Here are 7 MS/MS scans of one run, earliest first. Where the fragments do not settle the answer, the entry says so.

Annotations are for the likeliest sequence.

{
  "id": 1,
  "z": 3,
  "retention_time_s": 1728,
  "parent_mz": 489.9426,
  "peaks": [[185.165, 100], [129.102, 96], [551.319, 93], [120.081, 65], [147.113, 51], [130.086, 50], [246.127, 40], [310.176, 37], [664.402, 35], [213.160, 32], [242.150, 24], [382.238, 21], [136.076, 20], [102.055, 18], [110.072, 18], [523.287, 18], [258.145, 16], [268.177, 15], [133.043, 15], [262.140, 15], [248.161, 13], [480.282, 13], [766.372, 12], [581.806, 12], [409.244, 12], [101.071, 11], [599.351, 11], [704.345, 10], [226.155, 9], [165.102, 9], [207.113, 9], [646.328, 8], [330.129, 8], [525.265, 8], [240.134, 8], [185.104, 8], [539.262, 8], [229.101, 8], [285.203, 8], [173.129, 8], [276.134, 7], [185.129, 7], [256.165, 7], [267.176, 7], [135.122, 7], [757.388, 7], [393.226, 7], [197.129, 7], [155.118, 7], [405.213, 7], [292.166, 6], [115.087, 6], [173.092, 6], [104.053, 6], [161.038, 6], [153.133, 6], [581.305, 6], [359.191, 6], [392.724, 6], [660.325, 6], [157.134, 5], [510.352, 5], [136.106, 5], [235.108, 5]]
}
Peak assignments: 147.113 y1 +K, 248.161 y2 +T, 523.287 y4 +FQ, 757.388 y6 +SF, 285.203 b2 +KR, 510.352 b4 +PK, 129.102 y1-H2O, 130.086 y1-NH3, 359.191 y3-NH3, 268.177 b2-NH3, 101.071 imm. Q, 102.055 imm. E, 120.081 imm. F
Suggested sequence: KRPKAESFFQTK isolated at M+1
Est. probability: 0.99

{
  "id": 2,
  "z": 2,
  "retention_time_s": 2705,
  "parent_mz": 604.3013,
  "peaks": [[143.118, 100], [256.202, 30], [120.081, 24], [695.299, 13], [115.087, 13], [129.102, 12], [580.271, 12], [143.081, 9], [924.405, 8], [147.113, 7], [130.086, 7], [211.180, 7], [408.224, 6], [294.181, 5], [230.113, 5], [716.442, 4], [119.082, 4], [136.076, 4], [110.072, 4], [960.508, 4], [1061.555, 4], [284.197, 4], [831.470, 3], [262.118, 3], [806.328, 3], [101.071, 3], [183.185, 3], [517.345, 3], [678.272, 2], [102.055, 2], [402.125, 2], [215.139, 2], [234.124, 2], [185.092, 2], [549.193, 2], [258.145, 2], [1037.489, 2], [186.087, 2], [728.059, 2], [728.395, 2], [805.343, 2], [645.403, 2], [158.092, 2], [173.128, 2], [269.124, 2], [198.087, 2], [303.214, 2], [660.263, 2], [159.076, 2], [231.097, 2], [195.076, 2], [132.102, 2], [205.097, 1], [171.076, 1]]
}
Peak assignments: 147.113 y1 +K, 294.181 y2 +F, 408.224 y3 +N, 580.271 y5 +GD, 695.299 y6 +D, 924.405 y8 +TQ, 1037.489 y9 +I, 284.197 b2 +[Carbamidomethyl]-II, 129.102 y1-H2O, 130.086 y1-NH3, 678.272 y6-NH3, 805.343 y7-H2O, 806.328 y7-NH3, 143.118 a1, 256.202 a2, 215.139 int. IT, 230.113 int. TQ, 234.124 int. NF-CO, 262.118 int. NF, 402.125 int. DGDN, 101.071 imm. Q, 120.081 imm. F
Suggested sequence: [Carbamidomethyl]-IITQDGDNFK
Est. probability: 0.90

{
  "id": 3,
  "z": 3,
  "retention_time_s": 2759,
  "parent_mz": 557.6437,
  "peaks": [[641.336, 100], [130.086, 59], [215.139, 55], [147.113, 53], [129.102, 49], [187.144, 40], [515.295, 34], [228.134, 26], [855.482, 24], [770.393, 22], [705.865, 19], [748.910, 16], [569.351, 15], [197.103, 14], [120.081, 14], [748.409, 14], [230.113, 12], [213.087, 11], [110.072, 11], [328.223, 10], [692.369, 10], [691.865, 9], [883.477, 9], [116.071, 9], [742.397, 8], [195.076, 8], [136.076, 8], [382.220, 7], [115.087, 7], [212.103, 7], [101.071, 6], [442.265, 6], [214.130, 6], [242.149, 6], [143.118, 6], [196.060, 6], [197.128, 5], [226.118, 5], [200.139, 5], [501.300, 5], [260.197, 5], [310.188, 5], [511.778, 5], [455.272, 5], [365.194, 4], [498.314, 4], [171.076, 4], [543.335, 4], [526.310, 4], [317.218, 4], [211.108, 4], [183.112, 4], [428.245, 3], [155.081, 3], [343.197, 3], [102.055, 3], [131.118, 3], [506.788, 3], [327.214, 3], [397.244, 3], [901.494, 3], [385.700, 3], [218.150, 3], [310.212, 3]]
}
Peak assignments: 147.113 y1 +K, 260.197 y2 +I, 317.218 y3 +G, 501.300 y5 +PS, 515.295 y9²⁺, 214.130 b2 +GR, 327.214 b3 +L, 455.272 b4 +Q, 526.310 b5 +A, 641.336 b6 +D, 511.778 b9²⁺ +PQR, 705.865 b13²⁺, 129.102 y1-H2O, 130.086 y1-NH3, 242.149 y5-H2O²⁺, 197.103 b2-NH3, 310.188 b3-NH3, 498.314 a5, 213.087 int. DP, 226.118 int. PQ, 382.220 int. PQR, 101.071 imm. Q, 120.081 imm. F
Suggested sequence: GRLQADPQRFPSGIK isolated at M+1
Est. probability: 0.99

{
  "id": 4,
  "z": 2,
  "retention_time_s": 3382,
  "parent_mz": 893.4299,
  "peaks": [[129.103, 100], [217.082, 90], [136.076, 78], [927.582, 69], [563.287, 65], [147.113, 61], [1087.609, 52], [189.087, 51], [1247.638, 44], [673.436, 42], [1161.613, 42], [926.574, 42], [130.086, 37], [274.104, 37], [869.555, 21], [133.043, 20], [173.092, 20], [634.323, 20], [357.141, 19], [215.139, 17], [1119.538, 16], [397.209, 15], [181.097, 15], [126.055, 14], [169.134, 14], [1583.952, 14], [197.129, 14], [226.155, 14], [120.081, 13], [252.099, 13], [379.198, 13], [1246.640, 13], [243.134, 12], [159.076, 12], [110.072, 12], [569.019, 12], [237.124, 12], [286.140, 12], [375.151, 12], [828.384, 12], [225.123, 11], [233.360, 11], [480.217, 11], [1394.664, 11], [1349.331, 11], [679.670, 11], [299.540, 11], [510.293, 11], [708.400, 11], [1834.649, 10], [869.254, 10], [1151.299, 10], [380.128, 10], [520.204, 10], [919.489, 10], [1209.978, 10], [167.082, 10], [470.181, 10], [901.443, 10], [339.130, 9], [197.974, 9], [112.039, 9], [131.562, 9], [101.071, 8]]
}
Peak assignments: 147.113 y1 +K, 673.436 y6, 869.555 y8 +PV, 926.574 y9 +G, 1246.640 y11 +C[Carbamidomethyl]C[Carbamidomethyl], 217.082 b2 +SE, 274.104 b3 +G, 375.151 b4 +T, 129.103 y1-H2O, 130.086 y1-NH3, 357.141 b4-H2O, 520.204 b5-H2O, 189.087 a2, 133.043 imm. C(cam), 136.076 imm. Y, 927.582 y9 M+1, 1247.638 y11 M+1
Suggested sequence: SEGTYC[Carbamidomethyl]C[Carbamidomethyl]GPVSVRAIK isolated at M+2
Est. probability: 0.99

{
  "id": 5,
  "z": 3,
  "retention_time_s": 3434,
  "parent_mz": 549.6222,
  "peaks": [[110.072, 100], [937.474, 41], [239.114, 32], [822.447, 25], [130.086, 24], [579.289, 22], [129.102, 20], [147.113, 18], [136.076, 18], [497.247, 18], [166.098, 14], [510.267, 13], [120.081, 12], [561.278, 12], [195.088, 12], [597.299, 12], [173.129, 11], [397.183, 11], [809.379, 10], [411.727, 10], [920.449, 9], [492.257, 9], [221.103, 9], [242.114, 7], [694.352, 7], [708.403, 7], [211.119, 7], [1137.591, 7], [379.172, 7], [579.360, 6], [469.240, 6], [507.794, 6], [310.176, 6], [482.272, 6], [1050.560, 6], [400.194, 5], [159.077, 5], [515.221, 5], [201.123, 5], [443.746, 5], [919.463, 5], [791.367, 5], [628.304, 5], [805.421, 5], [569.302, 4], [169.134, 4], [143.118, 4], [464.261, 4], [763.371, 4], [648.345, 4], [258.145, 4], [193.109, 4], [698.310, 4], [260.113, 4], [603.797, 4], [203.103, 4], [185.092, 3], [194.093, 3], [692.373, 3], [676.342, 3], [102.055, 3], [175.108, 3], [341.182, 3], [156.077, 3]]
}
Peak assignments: 147.113 y1 +K, 579.289 b6, 129.102 y1-H2O, 130.086 y1-NH3, 561.278 b6-H2O, 110.072 imm. H, 120.081 imm. F
Suggested sequence: HSASPVVFSSARSSPK isolated at M+3
Est. probability: 0.30

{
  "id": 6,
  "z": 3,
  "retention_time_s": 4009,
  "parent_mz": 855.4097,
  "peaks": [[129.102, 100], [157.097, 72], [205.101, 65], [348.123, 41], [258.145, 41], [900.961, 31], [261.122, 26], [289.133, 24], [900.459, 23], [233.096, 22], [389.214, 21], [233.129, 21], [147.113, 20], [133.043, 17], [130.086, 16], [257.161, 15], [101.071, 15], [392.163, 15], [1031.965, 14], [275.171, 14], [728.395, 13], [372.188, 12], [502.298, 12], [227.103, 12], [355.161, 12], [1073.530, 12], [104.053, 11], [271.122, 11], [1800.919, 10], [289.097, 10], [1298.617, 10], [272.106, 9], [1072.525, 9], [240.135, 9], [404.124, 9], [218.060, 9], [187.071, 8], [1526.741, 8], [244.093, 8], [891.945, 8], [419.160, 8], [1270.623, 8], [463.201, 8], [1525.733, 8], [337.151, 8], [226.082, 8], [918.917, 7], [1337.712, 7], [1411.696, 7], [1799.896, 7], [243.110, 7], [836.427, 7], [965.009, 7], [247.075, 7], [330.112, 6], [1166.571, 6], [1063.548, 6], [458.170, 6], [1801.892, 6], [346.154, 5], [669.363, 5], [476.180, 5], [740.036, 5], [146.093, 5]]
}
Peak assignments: 147.113 y1 +K, 275.171 y2 +Q, 389.214 y3 +N, 502.298 y4 +L, 728.395 y6 +PE, 1337.712 y11, 669.363 y11²⁺, 1799.896 y15, 900.459 y15²⁺, 233.096 b2 +TM, 348.123 b3 +D, 419.160 b4 +A, 476.180 b5 +G, 129.102 y1-H2O, 130.086 y1-NH3, 257.161 y2-H2O, 258.145 y2-NH3, 372.188 y3-NH3, 891.945 y15-NH3²⁺, 330.112 b3-H2O, 458.170 b5-H2O, 205.101 a2, 244.093 int. DAG, 289.097 int. AGC[Carbamidomethyl], 346.154 int. GC[Carbamidomethyl]K, 392.163 int. PYM, 404.124 int. DAGC[Carbamidomethyl], 463.201 int. PYMA, 101.071 imm. Q, 104.053 imm. M, 133.043 imm. C(cam), 900.961 y15²⁺ M+1
Suggested sequence: TMDAGC[Carbamidomethyl]KPYMAPERINPELNQK isolated at M+1
Est. probability: 0.99

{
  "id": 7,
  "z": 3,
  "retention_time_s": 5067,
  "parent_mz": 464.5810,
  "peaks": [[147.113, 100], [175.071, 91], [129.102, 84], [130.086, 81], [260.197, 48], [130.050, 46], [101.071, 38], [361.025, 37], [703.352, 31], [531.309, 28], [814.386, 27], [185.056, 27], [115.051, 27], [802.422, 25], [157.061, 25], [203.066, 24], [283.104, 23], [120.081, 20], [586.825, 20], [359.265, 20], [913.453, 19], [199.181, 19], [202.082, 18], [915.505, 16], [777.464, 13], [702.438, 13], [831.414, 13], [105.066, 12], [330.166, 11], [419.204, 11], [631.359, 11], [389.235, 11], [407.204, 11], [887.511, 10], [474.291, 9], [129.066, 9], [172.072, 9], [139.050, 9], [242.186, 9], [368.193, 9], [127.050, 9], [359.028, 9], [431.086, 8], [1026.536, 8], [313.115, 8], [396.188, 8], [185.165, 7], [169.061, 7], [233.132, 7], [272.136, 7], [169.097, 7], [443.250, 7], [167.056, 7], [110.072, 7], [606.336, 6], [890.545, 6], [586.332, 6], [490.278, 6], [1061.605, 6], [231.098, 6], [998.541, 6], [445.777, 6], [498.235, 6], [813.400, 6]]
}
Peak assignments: 147.113 y1 +K, 260.197 y2 +L, 359.265 y3 +V, 474.291 y4 +N[Deamidated], 777.464 y6 +FR, 389.235 y6²⁺, 890.545 y7 +L, 445.777 y7²⁺, 1061.605 y9 +GN, 531.309 y9²⁺, 203.066 b2 +DS, 129.102 y1-H2O, 130.086 y1-NH3, 242.186 y2-H2O, 586.825 y10-NH3²⁺, 185.056 b2-H2O, 313.115 b3-H2O, 175.071 a2, 172.072 int. GN, 272.136 int. RN[Deamidated], 419.204 int. FRN[Deamidated], 101.071 imm. Q, 120.081 imm. F
Suggested sequence: DSQGNLFRN[Deamidated]VLK
Est. probability: 0.98

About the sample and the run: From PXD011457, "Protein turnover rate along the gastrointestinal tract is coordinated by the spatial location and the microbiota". The sample derives from Mus musculus. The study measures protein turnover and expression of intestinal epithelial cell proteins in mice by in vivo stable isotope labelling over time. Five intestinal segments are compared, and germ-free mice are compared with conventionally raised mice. Recorded for this sample: fraction: SAX fraction pH 11. The proteins underwent trypsin digestion. The data were collected using HCD fragmentation.